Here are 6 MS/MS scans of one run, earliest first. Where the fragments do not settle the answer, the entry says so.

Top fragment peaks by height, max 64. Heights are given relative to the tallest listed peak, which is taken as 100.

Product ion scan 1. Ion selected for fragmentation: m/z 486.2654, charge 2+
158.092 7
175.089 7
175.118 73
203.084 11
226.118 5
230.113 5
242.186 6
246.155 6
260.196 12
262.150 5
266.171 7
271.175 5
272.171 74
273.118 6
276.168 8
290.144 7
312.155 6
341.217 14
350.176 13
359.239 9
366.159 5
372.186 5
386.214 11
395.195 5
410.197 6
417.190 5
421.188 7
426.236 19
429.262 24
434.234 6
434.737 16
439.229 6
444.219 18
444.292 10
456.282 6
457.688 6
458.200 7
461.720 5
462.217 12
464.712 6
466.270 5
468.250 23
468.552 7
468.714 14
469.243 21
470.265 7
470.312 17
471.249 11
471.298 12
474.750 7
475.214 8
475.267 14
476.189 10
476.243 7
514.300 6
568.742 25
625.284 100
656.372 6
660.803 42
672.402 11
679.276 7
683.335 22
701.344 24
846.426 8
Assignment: no reliable match

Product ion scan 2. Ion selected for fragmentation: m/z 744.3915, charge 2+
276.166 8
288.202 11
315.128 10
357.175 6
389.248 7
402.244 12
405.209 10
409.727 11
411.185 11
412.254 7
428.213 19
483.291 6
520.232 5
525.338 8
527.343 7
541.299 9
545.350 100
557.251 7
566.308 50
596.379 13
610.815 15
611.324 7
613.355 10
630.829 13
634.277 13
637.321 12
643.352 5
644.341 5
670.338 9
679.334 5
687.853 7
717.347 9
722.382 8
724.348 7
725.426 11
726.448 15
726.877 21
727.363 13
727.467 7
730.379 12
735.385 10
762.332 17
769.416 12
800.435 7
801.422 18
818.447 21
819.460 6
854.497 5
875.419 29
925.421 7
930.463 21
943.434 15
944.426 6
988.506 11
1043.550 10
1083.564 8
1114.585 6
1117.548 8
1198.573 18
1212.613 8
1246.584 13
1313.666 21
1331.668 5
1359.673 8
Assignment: INEAIEASDTLRR
Reliability: 0.98
Matched intensity: 51%
Bond coverage: 8 of 12
Interpreted peaks: y4 545.350, y7 818.447, y7^2 409.727, y10^2 566.308, y11^2 630.829, y12^2 687.853, b3 357.175, b4 428.213, b5 541.299, b6 670.338, b9 943.434, b12 1313.666, y4-H2O 527.343, y5-NH3 643.352, y6-NH3 730.379, y7-H2O 800.435, y7-NH3 801.422, y8-NH3 930.463, y9-NH3 1043.550, y10-NH3 1114.585, y12-NH3^2 679.334, b4-NH3 411.185, b7-NH3 724.348, b9-H2O 925.421, p-H2O^2 735.385, int(NEA) 315.128

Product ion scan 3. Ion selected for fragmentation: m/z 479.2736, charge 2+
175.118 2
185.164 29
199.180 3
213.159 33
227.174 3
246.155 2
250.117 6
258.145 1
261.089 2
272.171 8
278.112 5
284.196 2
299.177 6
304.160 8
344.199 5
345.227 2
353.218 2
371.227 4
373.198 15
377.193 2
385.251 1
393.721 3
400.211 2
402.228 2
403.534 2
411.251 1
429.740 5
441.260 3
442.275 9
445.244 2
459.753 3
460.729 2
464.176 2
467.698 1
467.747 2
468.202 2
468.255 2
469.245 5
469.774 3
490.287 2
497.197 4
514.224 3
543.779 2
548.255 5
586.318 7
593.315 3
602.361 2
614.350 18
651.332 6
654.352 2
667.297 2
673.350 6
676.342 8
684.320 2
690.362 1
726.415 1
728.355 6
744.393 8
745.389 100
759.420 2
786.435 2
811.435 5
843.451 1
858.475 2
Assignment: VLMEPIQK
Reliability: 0.50
Interpreted peaks: y5 614.350, y6 745.389, y6^2 373.198, y7 858.475, y7^2 429.740, b2 213.159, b3 344.199, b7 811.435, y2-NH3 258.145, y3-NH3 371.227, a2 185.164, int(ME) 261.089

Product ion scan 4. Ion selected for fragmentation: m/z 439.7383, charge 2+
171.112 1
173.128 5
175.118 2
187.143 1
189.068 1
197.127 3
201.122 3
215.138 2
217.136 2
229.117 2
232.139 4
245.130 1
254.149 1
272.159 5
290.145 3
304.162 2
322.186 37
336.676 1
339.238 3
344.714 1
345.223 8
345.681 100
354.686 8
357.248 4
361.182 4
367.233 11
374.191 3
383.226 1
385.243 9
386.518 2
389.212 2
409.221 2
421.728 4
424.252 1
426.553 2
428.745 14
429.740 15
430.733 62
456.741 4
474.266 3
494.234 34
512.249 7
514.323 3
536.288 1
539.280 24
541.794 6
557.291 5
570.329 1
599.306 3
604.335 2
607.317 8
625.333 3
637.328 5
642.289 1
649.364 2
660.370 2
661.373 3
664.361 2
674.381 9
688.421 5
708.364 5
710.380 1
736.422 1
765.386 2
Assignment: LGTLGDFR
Reliability: 0.80
Interpreted peaks: y1 175.118, y2 322.186, y4 494.234, y5 607.317, y5^2 304.162, y6 708.364, y6^2 354.686, y7 765.386, b2 171.112, b3 272.159, b4 385.243, b6 557.291, y6-H2O^2 345.681, y7-H2O^2 374.191, b3-H2O 254.149, b4-H2O 367.233, b5-H2O 424.252, b6-H2O 539.280, a4 357.248, p-H2O^2 430.733, int(TL-CO) 187.143, int(TL-H2O) 197.127, int(TL) 215.138

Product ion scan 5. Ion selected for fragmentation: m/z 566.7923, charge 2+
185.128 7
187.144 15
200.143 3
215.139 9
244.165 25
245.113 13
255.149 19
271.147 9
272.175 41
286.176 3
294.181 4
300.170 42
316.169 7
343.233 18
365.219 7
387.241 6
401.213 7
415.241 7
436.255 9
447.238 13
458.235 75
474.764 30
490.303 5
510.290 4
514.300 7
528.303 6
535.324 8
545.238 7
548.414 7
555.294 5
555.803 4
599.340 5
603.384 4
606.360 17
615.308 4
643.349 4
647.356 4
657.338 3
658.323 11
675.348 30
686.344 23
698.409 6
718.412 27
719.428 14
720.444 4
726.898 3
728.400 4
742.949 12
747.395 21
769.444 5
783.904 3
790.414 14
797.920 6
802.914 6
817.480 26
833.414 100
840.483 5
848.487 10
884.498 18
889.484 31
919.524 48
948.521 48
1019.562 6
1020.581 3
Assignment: WLFDIPADR
Reliability: 0.35
Interpreted peaks: y4 458.235, y6 686.344, y7 833.414, b2 300.170, b3 447.238, b5 675.348, b5-H2O 657.338, a2 272.175, a5 647.356

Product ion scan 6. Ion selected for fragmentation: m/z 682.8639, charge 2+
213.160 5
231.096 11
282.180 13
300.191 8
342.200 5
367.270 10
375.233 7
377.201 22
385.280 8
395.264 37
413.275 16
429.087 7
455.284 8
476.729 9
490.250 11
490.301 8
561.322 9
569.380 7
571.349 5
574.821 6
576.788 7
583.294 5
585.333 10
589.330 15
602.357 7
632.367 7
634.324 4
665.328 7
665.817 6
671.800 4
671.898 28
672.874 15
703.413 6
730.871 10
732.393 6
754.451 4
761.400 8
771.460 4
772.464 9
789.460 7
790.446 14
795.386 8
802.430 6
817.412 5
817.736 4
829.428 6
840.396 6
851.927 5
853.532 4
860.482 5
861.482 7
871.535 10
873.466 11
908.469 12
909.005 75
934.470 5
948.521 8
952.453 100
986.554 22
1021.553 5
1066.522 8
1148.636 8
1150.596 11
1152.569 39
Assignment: LVSLPCTTLFDR
Reliability: 0.40
Interpreted peaks: y8 952.453, y8^2 476.729, y10 1152.569, y10^2 576.788, b2 213.160, b3 300.191, b4 413.275, y5-NH3 634.324, b3-H2O 282.180, b4-H2O 395.264, a4 385.280

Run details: Proteins were digested with trypsin. Run on LTQ Orbitrap Velos, fragmented with CID.